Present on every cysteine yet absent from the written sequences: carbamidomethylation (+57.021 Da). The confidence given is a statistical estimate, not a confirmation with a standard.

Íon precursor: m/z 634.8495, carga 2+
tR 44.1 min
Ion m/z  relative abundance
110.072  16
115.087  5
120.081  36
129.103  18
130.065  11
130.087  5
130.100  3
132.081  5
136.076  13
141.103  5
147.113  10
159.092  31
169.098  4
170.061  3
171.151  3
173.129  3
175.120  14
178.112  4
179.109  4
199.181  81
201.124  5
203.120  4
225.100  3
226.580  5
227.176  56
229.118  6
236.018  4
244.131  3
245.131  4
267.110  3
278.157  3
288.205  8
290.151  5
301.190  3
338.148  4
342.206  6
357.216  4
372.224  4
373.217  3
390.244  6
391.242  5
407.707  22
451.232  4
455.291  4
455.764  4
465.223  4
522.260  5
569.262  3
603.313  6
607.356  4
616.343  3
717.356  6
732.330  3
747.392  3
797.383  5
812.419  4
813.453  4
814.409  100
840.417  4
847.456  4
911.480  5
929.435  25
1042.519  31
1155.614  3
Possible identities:
* LLLDPNGEELR: very strong, 99%
Elemental formula: C55H93N15O19; Theoretical neutral mass: 1267.6772 Da; Intensity explained: 56%; Bonds covered: 8 of 10
Peak annotations: y7 814.409 | a2 199.181 | b2 227.176 | y9 1042.519 | y8 929.435 | y7^2+ 407.707 | y1 175.120 | y2 288.205 | y5 603.313 | y6 717.356 | internal LD 229.118 | internal LLD 342.206 | y7-NH3 797.383 | internal LD-CO 201.124 | y8^2+ 465.223 | b4 455.291 | y10 1155.614

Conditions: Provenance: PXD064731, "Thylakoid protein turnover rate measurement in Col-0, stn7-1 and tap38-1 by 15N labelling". The material is from Arabidopsis thaliana. Conditions of this sample: strain: Col-0; genotype: wild type; treatment: 15N metabolic labelling. The protease used was trypsin. Acquisition details: instrument Orbitrap Exploris 240, fragmentation HCD.